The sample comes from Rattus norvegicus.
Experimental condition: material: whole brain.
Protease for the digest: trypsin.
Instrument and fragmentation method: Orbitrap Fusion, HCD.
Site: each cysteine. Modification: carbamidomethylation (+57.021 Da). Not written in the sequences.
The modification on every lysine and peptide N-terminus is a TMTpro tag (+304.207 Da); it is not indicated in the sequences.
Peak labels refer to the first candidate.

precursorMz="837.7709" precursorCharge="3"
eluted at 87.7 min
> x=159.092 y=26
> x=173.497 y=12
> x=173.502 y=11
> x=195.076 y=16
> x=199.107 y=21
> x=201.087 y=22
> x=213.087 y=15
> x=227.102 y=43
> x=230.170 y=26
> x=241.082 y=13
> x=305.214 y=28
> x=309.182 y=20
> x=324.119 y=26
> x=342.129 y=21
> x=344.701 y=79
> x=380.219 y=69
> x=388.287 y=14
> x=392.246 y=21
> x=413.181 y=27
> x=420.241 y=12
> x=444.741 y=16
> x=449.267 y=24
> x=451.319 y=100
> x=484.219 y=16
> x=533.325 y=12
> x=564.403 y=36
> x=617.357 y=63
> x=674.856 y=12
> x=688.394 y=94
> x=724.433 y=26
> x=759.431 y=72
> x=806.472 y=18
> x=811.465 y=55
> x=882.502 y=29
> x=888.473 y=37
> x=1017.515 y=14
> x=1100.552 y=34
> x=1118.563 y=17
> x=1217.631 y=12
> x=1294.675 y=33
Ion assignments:
- y1 +K, 451.319
- y2 +L, 564.403
- y3 +C, 724.433
- y4 +S, 811.465
- y5 +A, 882.502
- y8 +PEW, 1294.675
- b1 +S, 392.246
- b2 +G, 449.267
- b4 +PA, 617.357
- b5 +A, 688.394
- b6 +A, 759.431
- b7 +E, 888.473
- b8 +E, 1017.515
- b9 +T, 1118.563
- b10 +V, 1217.631
- b9-H2O, 1100.552
- int. PE-CO, 199.107
- int. AE, 201.087
- int. PE, 227.102
- int. PEW, 413.181
- int. PEWA, 484.219
- imm W, 159.092
- whole tag, 305.214
Proposed peptide: SGPAAAEETVPEWASCLK
Confidence: 99%
Alternative assignments: none found
Mods: only the fixed ones | Elemental formula: C98[13C]14H177N23[15N]4O35S | Monoisotopic mass: 2510.2972 Da | Precursor mass error: -2.5 ppm | Intensity explained: 68% | Bond coverage: 14 of 17 | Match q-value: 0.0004 | Source protein: Synaptopodin (Synpo, Q9Z327) | Protein positions: 673-690 | Protein's organism: Rattus norvegicus | Precursor neutral mass: 2510.291 Da